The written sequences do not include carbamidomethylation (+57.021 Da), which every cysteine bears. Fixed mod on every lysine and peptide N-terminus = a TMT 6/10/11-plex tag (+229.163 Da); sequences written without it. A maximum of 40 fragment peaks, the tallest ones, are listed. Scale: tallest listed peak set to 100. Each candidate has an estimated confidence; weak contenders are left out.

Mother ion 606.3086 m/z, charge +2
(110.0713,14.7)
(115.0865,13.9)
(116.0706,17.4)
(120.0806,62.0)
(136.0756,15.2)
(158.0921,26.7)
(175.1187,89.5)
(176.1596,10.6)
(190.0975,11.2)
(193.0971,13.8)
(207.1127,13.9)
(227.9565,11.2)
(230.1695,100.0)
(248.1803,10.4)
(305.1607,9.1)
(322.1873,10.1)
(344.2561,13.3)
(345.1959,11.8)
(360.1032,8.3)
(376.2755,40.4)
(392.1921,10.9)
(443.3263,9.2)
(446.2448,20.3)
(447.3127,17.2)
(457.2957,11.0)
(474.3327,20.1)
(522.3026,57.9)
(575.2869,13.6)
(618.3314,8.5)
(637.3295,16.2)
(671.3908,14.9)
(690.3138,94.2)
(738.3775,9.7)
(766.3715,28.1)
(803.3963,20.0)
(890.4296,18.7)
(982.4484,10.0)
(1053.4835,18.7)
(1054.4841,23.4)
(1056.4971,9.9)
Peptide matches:
1) TDEDLSFR (confidence 0.99)
Modified residues: only the fixed ones
Molecular formula: C49[13C]4H83N12[15N]O19
Monoisotopic mass: 1210.6033 Da
Mass error: -0.5 ppm
Matched intensity: 63%
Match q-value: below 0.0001
Protein: Tyrosine-protein kinase Src42A (Src42A, Q9V9J3)
Location: 78-85
Protein's organism: Drosophila melanogaster
What each peak is:
230.1695,whole tag
690.3138,b4
175.1187,y1
120.0806,imm(F)
522.3026,y4
766.3715,y6
158.0921,y1-NH3
446.2448,b2
803.3963,b5
890.4296,b6
637.3295,y5
575.2869,b3
392.1921,y3-NH3
322.1873,y2
305.1607,y2-NH3
360.1032,internal-DED

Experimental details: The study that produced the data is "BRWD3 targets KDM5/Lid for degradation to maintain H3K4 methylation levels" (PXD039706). The sample derives from Drosophila melanogaster. Experimental condition: material: embryos; time: 18-24 h after egg laying; extract: anti-HA immunoprecipitation; mixed conditions: BRWD3-HA IP and Oregon-R control IP, 3 replicates each. The digestion used trypsin. Mass spectrometer Orbitrap Fusion, fragmentation HCD.